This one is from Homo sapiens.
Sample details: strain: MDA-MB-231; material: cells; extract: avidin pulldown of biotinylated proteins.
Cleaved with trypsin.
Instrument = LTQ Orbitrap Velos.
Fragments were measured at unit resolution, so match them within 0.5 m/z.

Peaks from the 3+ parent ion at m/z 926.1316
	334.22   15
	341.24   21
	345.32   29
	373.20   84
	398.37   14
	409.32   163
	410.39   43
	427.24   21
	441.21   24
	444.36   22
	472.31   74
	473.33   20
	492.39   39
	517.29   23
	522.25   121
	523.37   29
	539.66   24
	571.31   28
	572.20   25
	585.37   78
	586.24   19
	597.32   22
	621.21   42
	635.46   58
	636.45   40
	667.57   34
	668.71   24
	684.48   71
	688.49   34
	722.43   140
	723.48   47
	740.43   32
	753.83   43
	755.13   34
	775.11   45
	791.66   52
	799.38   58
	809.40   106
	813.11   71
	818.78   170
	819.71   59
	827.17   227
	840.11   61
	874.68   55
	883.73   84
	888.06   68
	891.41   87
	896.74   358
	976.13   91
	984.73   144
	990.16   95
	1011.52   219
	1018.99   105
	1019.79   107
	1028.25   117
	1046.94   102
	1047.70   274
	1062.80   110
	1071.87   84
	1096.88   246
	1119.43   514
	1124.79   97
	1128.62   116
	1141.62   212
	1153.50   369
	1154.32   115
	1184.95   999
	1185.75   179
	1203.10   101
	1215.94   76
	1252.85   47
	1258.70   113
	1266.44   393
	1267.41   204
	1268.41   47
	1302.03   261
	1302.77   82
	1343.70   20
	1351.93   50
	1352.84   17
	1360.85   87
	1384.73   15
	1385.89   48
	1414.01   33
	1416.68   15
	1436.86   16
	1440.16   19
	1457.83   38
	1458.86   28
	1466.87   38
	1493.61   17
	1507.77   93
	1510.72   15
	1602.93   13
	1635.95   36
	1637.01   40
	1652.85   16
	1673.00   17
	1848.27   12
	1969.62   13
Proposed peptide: [Carbamidomethyl]-DAEVIVDWRPLDDALDSSSILYAR
Confidence in the match: 60%
Alternatives: D[Carbamidomethyl]AEVIVDWRPLDDALDSSSILYAR - 25%
Positional isomers that this scan does not fully resolve.
From protein: TBC1 domain family member 15 (TBC1D15, Q8TC07) | Residues: 44-67 | Taxon: Homo sapiens | Neutral mass: 2775.373 Da
Peak assignments (best match): 373.20: b3; 409.32: y3; 410.39: y3 iso1; 472.31: b4; 473.33: b4 iso1; 522.25: y4; 523.37: y4 iso1; 571.31: b9 2+; 585.37: b5; 586.24: b5 iso1; 635.46: y5; 684.48: b6; 722.43: y6; 723.48: y6 iso1; 799.38: b7; 809.40: y7; 818.78: y15 2+; 827.17: b14 2+; 883.73: b15 2+; 896.74: y16 2+; 984.73: b17 2+; 1011.52: y9; 1018.99: b18-H2O 2+; 1028.25: b18 2+; 1046.94: y18 2+; 1062.80: b19-H2O 2+; 1071.87: b19 2+; 1096.88: y19 2+; 1119.43: b20-H2O 2+ or b20-NH3 2+; 1124.79: y10; 1141.62: b9; 1153.50: y20 2+; 1184.95: b21 2+; 1203.10: y21 2+; 1266.44: b22 2+; 1302.03: b23 2+; 1302.77: y23 2+; 1466.87: b12; 1635.95: y15; 1637.01: y15 iso1; 1652.85: b14